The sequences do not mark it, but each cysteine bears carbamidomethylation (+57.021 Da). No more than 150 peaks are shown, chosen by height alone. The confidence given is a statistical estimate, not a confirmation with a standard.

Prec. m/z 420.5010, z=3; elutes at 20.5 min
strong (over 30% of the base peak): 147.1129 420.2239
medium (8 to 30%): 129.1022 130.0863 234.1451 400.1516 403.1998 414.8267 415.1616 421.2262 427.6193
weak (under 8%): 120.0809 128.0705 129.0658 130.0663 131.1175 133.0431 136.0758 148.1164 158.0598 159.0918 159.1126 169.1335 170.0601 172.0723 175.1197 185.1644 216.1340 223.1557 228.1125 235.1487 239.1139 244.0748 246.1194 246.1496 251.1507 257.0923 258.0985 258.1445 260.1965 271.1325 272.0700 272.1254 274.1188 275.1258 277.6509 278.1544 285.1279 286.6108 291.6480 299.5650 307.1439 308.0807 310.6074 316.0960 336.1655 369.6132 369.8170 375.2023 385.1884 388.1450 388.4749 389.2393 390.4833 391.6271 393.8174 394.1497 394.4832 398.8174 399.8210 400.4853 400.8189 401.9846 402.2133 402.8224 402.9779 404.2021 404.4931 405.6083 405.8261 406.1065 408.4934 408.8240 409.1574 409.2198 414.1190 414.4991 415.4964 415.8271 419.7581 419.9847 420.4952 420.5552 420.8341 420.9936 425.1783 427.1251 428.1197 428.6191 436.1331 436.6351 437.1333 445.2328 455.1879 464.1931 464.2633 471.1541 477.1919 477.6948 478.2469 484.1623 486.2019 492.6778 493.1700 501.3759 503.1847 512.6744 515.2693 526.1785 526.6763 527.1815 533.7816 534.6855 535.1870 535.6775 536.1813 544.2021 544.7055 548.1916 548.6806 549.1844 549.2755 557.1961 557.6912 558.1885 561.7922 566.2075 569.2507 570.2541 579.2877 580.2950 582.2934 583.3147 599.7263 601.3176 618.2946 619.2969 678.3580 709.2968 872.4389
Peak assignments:
* 147.11 = y1 +K
* 389.24 = y3 +LE
* 486.20 = y9++
* 566.21 = y10++ +C
* 129.10 = y1-H2O
* 130.09 = y1-NH3
* 258.14 = y2-H2O
* 130.07 = y2-NH3++
* 477.19 = y9-H2O++
* 272.07 = b2-NH3
* 414.50 = precursor-H2O+++
* 414.83 = precursor-NH3+++
* 133.04 = immonium C(cam)
* 148.12 = y1 iso1
* 415.16 = precursor-NH3+++ iso1
* 415.50 = precursor-NH3+++ iso2
* 415.83 = precursor-NH3+++ iso3
* 477.69 = y9-H2O++ iso1
Plausible peptides:
1) QCSGSTPDLEK, carrying a calcium ion in place of two protons (+37.947 Da) at an undetermined site [doubtful, 35%]
Precursor neutral mass: 1258.481 Da

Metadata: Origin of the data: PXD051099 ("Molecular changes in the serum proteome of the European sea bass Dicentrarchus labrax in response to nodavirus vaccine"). The sample was taken from Dicentrarchus labrax. The study characterises the serum proteome of European sea bass by shotgun proteomics and compares serum from fish vaccinated against red-spotted grouper nervous necrosis nodavirus (RGNNV) with serum from unvaccinated fish. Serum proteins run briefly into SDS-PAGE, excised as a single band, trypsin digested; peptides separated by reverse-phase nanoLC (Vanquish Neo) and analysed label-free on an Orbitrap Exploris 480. Sample conditions: material: blood serum. The proteins were cleaved with trypsin. Spectrometer: Orbitrap Exploris 480.